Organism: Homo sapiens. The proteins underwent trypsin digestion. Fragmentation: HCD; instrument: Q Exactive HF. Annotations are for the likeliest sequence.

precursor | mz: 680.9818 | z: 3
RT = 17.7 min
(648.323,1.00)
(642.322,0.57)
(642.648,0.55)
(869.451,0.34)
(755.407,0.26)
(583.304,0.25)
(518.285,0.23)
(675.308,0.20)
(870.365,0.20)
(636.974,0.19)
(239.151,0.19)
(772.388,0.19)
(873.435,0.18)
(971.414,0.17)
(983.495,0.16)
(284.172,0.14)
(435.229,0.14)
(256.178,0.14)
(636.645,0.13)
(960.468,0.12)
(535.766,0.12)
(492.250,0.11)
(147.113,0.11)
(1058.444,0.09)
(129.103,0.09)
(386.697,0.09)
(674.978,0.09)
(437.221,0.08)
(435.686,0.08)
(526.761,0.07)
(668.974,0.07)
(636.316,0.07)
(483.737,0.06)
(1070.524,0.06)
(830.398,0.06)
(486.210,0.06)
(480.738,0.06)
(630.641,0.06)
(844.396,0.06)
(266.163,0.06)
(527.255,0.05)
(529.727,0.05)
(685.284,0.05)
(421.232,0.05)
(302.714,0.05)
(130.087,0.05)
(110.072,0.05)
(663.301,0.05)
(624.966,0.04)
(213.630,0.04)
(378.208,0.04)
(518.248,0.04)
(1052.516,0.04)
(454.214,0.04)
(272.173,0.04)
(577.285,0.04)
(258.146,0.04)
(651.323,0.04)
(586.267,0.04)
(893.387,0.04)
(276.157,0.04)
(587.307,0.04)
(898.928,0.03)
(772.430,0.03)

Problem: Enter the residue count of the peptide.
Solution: 18 residues in total.

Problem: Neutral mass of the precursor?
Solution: Evaluating 3 × (m/z − 1.00728) gives 2039.924 Da.

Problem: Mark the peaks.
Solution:
- 147.113: y1
- 284.172: y2
- 421.232: y3
- 518.285: y4
- 685.284: y5
- 870.365: y7
- 435.686: y7++
- 971.414: y8
- 486.210: y8++
- 1058.444: y9
- 529.727: y9++
- 893.387: y16++
- 256.178: b2
- 642.322: b6
- 755.407: b7
- 378.208: b7++
- 869.451: b8
- 435.229: b8++
- 983.495: b9
- 492.250: b9++
- 1070.524: b10
- 535.766: b10++
- 129.103: y1-H2O
- 130.087: y1-NH3
- 266.163: y2-H2O
- 587.307: y5-H3PO4
- 772.388: y7-H3PO4
- 386.697: y7-H3PO4++
- 873.435: y8-H3PO4
- 437.221: y8-H3PO4++
- 960.468: y9-H3PO4
- 480.738: y9-H3PO4++
- 651.323: y12-H3PO4++
- 844.396: y16-H3PO4++
- 239.151: b2-NH3
- 483.737: b9-NH3++
- 1052.516: b10-H2O
- 526.761: b10-H2O++
- 527.255: b10-NH3++
- 577.285: b11-H2O++
- 830.398: b16-H3PO4++
- 898.928: b17-H3PO4++
- 648.323: p-H3PO4+++
- 674.978: p-H2O+++
- 675.308: p-NH3+++
- 110.072: immonium H

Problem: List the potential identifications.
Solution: VRPSSDLNNSTGQS[Phospho]PHHK 99%

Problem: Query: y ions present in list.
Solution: y1, y2, y3, y4, y5, y7, y8, y9 and y16.

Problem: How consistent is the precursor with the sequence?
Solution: Since the calculated m/z is 680.9798, the error works out to +3.0 ppm.